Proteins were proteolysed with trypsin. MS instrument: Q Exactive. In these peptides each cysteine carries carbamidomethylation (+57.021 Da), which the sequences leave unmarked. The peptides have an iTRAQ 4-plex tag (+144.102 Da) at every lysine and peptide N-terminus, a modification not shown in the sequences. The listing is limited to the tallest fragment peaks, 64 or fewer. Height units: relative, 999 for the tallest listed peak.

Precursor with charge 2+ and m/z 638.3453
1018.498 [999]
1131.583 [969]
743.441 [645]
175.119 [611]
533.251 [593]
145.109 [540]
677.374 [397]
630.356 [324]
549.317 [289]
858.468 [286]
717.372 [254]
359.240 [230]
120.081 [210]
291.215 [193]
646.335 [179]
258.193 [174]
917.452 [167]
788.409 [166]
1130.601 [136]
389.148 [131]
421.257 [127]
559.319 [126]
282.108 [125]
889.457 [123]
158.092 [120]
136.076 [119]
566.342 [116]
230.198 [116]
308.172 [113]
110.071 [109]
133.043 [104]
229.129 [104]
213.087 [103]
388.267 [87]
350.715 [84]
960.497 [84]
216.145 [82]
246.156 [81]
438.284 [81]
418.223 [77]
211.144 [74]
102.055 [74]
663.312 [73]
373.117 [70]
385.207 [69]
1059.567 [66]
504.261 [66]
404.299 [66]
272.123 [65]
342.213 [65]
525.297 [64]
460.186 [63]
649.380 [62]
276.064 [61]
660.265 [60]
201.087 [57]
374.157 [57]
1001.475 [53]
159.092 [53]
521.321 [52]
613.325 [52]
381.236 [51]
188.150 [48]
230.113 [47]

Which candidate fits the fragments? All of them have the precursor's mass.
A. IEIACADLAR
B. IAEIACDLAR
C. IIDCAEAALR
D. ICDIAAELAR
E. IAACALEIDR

D - ICDIAAELAR.

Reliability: 0.99
Explained peaks:
ion	m/z
immonium E	102.055
immonium C(cam)	133.043
intact tag	145.109
y1-NH3	158.092
y1	175.119
internal AE	201.087
y2-NH3	229.129
a1	230.198
y2	246.156
b1	258.193
internal AAE	272.123
internal CD	276.064
y3-NH3	342.213
y3	359.240
internal IAAE	385.207
internal CDI	389.148
b2	418.223
internal CDIA	460.186
b3	533.251
y5	559.319
y6-NH3	613.325
y6	630.356
b4	646.335
b5	717.372
y7	743.441
b6	788.409
y8	858.468
a7	889.457
b7	917.452
y9-NH3	1001.475
y9	1018.498